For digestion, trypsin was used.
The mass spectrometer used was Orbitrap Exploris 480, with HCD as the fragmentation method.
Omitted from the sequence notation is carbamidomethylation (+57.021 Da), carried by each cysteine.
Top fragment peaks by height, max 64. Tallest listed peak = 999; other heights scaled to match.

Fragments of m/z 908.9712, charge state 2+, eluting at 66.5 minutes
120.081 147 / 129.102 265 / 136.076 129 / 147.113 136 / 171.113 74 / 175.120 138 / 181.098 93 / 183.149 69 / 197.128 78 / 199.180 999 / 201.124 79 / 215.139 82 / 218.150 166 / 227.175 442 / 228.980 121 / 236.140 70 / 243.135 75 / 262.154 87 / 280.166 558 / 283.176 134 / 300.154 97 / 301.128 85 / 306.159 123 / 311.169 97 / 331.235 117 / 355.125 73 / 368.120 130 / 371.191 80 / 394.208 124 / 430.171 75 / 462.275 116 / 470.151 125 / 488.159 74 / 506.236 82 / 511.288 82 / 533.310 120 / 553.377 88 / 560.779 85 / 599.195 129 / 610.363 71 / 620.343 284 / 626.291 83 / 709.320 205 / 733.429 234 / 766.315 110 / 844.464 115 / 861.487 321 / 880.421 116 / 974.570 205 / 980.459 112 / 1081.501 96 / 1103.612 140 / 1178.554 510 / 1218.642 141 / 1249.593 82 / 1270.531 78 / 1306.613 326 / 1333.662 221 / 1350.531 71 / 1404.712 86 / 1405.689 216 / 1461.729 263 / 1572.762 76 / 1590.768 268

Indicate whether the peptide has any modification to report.
No.

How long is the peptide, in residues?
Peptide length = 17 residues.

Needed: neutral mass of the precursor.
1815.928 Da, the result of (m/z minus 1.00728) times 2.

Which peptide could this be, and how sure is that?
{"IIEGADDEIQLSAMLAK": "confident, 99%"}

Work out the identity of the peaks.
147.113 (y1); 218.150 (y2); 331.235 (y3); 462.275 (y4); 533.310 (y5); 620.343 (y6); 733.429 (y7); 861.487 (y8); 974.570 (y9); 1103.612 (y10); 1218.642 (y11); 1333.662 (y12); 1404.712 (y13); 1461.729 (y14); 1590.768 (y15); 227.175 (b2); 129.102 (y1-18); 201.124 (y2-17); 844.464 (y8-17); 1572.762 (y15-18); 199.180 (a2); 215.139 (IE-28 internal); 243.135 (IE internal); 300.154 (IEG internal); 371.191 (EIQ internal)

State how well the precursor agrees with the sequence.
The theoretical value, m/z 908.9717, yields a relative error of -0.5 ppm.